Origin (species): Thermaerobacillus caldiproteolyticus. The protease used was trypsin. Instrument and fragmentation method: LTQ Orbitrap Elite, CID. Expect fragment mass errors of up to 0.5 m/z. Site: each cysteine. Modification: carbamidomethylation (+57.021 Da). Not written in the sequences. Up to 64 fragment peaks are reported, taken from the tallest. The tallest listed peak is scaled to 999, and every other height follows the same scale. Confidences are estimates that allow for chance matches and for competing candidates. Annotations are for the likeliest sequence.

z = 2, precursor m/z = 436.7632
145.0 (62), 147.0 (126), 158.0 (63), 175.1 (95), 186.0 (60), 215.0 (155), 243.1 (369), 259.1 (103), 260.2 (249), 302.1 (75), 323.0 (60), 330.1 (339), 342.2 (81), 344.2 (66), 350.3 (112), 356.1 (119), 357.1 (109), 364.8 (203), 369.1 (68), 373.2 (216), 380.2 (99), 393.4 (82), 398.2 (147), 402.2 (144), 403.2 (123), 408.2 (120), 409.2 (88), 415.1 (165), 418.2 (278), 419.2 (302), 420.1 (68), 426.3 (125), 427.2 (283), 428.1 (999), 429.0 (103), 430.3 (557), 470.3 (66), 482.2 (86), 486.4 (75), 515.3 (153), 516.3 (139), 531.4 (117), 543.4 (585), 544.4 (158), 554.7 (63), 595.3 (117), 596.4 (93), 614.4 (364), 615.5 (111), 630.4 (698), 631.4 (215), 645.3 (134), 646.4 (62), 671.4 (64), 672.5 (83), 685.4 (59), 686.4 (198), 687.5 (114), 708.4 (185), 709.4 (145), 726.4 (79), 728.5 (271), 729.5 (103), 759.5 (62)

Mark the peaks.
147.0  y1 +K
260.2  y2 +L
373.2  y3 +L
430.3  y4 +G
543.4  y5 +I
614.4  y6 +A
728.5  y7 +N
364.8  y7++
393.4  y8++ +G
145.0  b2 +SG
259.1  b3 +N
330.1  b4 +A
726.4  b8
482.2  b6-H2O
595.3  b7-H2O
708.4  b8-H2O
302.1  a4
428.1  precursor-H2O++
544.4  y5 iso1
615.5  y6 iso1
729.5  y7 iso1

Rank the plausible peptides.
SGNAIGLLK
Estimated probability: 0.99
Alternatives: none close

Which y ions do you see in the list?
y1, y2, y3, y4, y5, y6, y7 and y8.

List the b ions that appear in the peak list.
b2, b3, b4 and b8.